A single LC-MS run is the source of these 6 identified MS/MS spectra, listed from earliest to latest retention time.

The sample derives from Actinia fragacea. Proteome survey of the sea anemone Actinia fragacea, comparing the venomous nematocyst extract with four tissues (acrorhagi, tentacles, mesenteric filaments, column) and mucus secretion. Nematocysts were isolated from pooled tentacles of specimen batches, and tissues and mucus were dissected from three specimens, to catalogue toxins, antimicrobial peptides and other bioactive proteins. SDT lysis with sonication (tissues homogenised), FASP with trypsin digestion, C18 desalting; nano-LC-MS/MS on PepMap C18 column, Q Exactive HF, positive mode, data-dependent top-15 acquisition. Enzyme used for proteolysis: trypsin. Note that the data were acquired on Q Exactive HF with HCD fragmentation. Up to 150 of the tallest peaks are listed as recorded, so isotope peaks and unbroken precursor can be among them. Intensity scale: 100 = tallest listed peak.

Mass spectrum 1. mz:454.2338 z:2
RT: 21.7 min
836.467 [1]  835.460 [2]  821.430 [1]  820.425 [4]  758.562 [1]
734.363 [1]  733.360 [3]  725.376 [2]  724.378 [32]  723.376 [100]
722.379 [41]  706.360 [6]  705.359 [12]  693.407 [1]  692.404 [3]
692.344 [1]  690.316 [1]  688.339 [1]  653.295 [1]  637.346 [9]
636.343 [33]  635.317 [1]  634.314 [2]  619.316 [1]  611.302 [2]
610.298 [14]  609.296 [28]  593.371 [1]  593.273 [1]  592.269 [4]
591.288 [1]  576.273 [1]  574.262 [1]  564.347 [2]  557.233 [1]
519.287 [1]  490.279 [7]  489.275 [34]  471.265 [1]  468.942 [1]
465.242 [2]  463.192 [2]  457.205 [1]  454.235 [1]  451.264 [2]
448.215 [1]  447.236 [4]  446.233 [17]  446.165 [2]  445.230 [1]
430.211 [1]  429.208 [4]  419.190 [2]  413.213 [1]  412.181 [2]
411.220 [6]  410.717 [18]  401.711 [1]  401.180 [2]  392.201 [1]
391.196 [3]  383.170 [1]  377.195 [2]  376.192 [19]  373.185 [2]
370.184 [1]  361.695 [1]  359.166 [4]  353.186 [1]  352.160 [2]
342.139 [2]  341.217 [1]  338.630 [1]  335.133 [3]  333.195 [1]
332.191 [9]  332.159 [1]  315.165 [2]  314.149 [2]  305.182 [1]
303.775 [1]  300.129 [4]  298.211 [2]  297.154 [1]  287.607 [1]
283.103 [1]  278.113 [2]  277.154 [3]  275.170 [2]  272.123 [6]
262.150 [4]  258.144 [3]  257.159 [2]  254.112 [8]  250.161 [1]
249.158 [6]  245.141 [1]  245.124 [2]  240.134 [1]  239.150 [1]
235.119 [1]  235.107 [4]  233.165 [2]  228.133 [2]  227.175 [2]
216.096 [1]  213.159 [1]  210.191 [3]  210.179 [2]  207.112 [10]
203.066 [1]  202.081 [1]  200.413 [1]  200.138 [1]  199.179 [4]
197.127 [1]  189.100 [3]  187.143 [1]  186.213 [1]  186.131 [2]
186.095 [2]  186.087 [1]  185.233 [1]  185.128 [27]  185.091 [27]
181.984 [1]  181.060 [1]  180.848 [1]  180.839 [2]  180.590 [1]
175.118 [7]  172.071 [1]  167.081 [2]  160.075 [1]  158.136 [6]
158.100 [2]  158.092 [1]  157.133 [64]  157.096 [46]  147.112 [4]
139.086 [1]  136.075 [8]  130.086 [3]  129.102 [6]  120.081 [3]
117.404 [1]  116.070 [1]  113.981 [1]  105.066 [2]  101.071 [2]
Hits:
1. SPSFINSR (0.99)
Bond coverage: 7 of 7; Neutral mass: 906.453 Da; Order not fixed by the main ion series: none
Assignments:
mz,ion
120.08,imm(F)
157.10,a2
158.09,y1-NH3
158.10,a2 M+1
167.08,b2-H2O
175.12,y1
185.09,b2
200.14,internal IN-CO
202.08,internal NS
207.11,internal SF-CO
228.13,internal IN
235.11,internal SF
245.12,y2-NH3
245.14,y4++
254.11,b3-H2O
262.15,y2
272.12,b3
297.15,internal INS-H2O
314.15,internal PSF-H2O
315.17,internal INS
332.16,internal PSF
353.19,y6-H2O++
359.17,y3-NH3
376.19,y3
377.20,y3 M+1
391.20,a4
392.20,a4 M+1
401.18,b4-H2O
401.71,y7-H2O++
410.72,y7++
411.22,y7++ M+1
419.19,b4
445.23,precursor-H2O++
454.24,precursor++
471.27,y4-H2O
489.28,y4
490.28,y4 M+1
619.32,y5-NH3
636.34,y5
637.35,y5 M+1
705.36,y6-H2O
706.36,y6-H2O M+1
723.38,y6
724.38,y6 M+1
725.38,y6 M+2
820.43,y7
821.43,y7 M+1

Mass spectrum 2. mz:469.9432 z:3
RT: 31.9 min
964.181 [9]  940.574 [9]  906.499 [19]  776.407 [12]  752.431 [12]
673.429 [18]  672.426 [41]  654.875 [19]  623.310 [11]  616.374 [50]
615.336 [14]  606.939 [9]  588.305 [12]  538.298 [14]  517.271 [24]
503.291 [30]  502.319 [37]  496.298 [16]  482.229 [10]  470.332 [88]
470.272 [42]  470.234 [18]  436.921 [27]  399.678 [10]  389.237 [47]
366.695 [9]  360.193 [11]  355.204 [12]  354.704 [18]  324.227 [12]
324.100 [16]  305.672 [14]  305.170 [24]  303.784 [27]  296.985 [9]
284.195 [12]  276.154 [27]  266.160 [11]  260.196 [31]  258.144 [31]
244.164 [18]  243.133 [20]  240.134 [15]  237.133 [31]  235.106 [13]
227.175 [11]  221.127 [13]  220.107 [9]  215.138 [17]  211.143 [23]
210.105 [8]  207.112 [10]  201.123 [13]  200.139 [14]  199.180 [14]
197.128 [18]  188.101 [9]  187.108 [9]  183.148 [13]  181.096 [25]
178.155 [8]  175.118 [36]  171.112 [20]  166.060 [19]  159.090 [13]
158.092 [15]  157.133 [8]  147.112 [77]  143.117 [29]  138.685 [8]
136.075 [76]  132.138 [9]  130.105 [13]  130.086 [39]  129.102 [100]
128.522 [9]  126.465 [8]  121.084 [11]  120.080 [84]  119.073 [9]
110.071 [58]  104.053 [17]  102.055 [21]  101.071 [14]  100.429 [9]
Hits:
1. VHKEELGLLLEK (0.99)
Bond coverage: 8 of 11; Neutral mass: 1406.808 Da; Order not fixed by the main ion series: K3-E5, G7-L8
Assignments:
mz,ion
102.06,imm(E)
110.07,imm(H)
129.10,y1-H2O
130.09,y1-NH3
130.11,y1-H2O M+1
147.11,y1
237.13,b2
258.14,y2-H2O
276.15,y2
284.20,internal LGL
389.24,y3
436.92,y11+++
502.32,y4
623.31,b5
654.88,y11++
672.43,y6
673.43,y6 M+1
906.50,b8

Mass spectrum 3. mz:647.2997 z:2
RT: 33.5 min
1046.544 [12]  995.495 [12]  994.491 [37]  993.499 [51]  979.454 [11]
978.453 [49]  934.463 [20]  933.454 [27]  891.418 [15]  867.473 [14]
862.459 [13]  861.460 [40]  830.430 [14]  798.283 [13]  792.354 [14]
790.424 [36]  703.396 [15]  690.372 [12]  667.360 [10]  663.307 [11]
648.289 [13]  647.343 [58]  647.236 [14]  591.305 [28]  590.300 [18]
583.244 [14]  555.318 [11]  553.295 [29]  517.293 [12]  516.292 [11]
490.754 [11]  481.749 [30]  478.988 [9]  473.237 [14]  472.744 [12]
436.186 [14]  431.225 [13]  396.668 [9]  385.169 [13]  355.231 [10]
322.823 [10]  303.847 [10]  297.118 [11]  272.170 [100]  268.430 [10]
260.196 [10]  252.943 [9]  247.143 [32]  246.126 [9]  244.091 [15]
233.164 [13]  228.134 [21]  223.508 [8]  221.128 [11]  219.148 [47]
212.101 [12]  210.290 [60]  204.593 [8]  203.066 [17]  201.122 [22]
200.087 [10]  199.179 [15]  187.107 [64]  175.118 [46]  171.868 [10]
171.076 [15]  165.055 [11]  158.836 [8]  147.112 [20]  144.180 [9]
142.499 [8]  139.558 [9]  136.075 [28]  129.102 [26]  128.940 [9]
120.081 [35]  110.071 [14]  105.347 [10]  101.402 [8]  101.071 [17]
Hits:
1. SDISVENLC(cam)EK (0.90)
Bond coverage: 7 of 10; Neutral mass: 1292.585 Da; Order not fixed by the main ion series: S1-D2, N7-L8, C9-E10
Assignments:
mz,ion
129.10,y1-H2O
147.11,y1
203.07,b2
385.17,b4-H2O
436.19,y3
663.31,y5
792.35,y6
891.42,y7
978.45,y8
979.45,y8 M+1

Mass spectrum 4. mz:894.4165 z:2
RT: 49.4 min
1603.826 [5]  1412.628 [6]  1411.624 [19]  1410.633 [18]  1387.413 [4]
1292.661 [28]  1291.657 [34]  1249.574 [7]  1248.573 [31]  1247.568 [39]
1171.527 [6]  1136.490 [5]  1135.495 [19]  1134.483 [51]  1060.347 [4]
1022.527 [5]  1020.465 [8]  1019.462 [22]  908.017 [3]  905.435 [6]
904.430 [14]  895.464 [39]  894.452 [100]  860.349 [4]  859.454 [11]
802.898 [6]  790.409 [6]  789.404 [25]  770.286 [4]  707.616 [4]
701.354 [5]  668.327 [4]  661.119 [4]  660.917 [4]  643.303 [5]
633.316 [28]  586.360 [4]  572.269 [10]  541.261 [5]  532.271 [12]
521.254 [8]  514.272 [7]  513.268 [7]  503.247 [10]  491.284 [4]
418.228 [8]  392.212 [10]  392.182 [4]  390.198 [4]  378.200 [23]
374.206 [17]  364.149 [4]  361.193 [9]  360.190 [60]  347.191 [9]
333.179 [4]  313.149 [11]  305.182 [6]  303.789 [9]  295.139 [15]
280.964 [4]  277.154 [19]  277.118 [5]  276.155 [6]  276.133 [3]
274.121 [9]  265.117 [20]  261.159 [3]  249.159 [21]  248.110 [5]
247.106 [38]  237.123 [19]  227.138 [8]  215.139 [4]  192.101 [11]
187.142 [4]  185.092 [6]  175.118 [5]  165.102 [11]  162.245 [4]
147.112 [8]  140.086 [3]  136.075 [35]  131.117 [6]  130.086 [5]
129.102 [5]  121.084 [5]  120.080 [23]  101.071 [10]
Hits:
1. YTLYLDDDGVTNAAEK (0.99)
Bond coverage: 13 of 15; Neutral mass: 1786.818 Da; Order not fixed by the main ion series: Y1-T2, G9-V10
Assignments:
mz,ion
129.10,y1-H2O
130.09,y1-NH3
136.08,imm(Y)
147.11,y1
187.14,internal TL-CO
215.14,internal TL
237.12,a2
247.11,b2-H2O
248.11,b2-H2O M+1
249.16,internal LY-CO
265.12,b2
276.16,y2
277.15,internal LY
347.19,y3
360.19,b3-H2O
361.19,b3-H2O M+1
378.20,b3
392.18,internal YLD
418.23,y4
491.28,internal TLYL
513.27,a4
532.27,y5
541.26,b4
633.32,y6
789.40,y8
790.41,y8 M+1
904.43,y9
905.44,y9 M+1
1019.46,y10
1020.47,y10 M+1
1134.48,y11
1135.50,y11 M+1
1136.49,y11 M+2
1247.57,y12
1248.57,y12 M+1
1249.57,y12 M+2
1410.63,y13

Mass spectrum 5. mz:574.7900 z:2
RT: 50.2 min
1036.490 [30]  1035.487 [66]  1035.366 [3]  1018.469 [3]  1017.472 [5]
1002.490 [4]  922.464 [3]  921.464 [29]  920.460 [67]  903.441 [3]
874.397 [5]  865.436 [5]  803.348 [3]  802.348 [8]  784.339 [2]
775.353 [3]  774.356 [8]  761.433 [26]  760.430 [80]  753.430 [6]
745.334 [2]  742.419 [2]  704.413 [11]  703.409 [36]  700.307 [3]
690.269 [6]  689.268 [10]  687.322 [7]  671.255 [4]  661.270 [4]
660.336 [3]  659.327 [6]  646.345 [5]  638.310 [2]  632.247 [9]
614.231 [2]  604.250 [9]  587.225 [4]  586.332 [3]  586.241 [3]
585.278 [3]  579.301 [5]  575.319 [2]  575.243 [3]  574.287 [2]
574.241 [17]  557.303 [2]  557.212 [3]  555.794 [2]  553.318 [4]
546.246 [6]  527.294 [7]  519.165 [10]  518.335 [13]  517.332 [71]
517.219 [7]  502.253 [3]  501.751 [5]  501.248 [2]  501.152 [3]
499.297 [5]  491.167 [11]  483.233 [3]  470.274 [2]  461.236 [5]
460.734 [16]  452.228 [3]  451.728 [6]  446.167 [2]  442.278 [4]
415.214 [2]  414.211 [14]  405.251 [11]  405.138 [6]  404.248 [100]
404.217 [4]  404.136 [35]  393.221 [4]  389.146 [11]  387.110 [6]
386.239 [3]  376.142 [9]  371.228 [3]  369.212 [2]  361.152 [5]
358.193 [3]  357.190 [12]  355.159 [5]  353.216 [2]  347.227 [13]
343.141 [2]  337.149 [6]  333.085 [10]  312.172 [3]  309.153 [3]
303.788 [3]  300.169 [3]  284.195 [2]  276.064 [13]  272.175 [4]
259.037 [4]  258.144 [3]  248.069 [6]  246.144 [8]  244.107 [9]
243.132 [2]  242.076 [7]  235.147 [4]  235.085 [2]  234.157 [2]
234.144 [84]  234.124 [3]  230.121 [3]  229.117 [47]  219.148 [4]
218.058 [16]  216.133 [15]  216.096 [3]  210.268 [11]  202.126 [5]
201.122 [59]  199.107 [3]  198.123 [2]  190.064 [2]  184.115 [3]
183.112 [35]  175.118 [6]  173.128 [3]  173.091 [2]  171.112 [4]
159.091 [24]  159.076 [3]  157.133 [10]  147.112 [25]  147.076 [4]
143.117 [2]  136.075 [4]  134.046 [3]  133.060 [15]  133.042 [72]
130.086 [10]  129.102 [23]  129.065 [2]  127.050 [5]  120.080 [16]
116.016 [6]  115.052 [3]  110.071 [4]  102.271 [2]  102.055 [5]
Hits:
1. LDC(cam)GWLGISK (0.99)
Bond coverage: 9 of 9; Neutral mass: 1147.565 Da; Order not fixed by the main ion series: none
Assignments:
mz,ion
129.10,y1-H2O
130.09,y1-NH3
133.04,imm(C(cam))
134.05,imm(C(cam)) M+1
143.12,internal LG-CO
147.11,y1
159.09,imm(W)
171.11,internal LG
190.06,internal C(cam)G-CO
201.12,a2
202.13,a2 M+1
216.13,y2-H2O
218.06,internal C(cam)G
229.12,b2
230.12,b2 M+1
234.14,y2
235.15,y2 M+1
244.11,internal GW
248.07,internal DC(cam)-CO
258.14,internal GIS
272.18,internal WL-CO
276.06,internal DC(cam)
284.20,internal LGI
300.17,internal WL
333.09,internal DC(cam)G
347.23,y3
357.19,internal GWL
358.19,internal GWL M+1
361.15,a3
371.23,internal LGIS
386.24,y4-H2O
389.15,b3
404.14,internal C(cam)GW
404.25,y4
405.14,internal C(cam)GW M+1
405.25,y4 M+1
414.21,internal GWLG
415.21,internal GWLG M+1
446.17,b4
451.73,y8-H2O++
452.23,y8-H2O++ M+1
460.73,y8++
461.24,y8++ M+1
470.27,internal WLGI
517.22,internal C(cam)GWL
517.33,y5
518.34,y5 M+1
519.17,internal DC(cam)GW
604.25,a5
614.23,b5-H2O
632.25,b5
703.41,y6
704.41,y6 M+1
742.42,y7-H2O
745.33,b6
760.43,y7
761.43,y7 M+1
774.36,a7
775.35,a7 M+1
784.34,b7-H2O
802.35,b7
803.35,b7 M+1
903.44,y8-NH3
920.46,y8
921.46,y8 M+1
922.46,y8 M+2
1017.47,y9-H2O
1018.47,y9-H2O M+1
1035.49,y9
1036.49,y9 M+1

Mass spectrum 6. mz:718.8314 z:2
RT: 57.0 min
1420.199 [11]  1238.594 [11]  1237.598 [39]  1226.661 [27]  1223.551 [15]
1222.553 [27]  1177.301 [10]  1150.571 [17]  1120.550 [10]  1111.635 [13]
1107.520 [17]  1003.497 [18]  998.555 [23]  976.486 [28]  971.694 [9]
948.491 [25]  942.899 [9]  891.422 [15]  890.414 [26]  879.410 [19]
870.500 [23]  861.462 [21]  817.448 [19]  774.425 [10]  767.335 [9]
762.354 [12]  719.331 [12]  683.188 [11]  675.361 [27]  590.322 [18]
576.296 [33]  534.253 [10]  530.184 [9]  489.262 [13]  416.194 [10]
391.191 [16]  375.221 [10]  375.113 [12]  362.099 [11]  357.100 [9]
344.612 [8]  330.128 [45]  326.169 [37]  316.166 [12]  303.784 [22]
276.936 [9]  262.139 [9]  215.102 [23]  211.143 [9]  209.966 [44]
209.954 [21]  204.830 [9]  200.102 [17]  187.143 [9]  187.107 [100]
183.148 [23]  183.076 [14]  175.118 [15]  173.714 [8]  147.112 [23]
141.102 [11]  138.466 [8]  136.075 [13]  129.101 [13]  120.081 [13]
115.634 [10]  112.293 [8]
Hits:
1. DVDMDSVVSNLDK (0.99)
Bond coverage: 11 of 12; Neutral mass: 1435.648 Da; Order not fixed by the main ion series: D1-V2
Assignments:
mz,ion
129.10,y1-H2O
147.11,y1
187.11,a2
215.10,b2
262.14,y2
330.13,b3
362.10,internal DMD
375.22,y3
489.26,y4
576.30,y5
675.36,y6
774.43,y7
861.46,y8
976.49,y9
1107.52,y10
1222.55,y11
1223.55,y11 M+1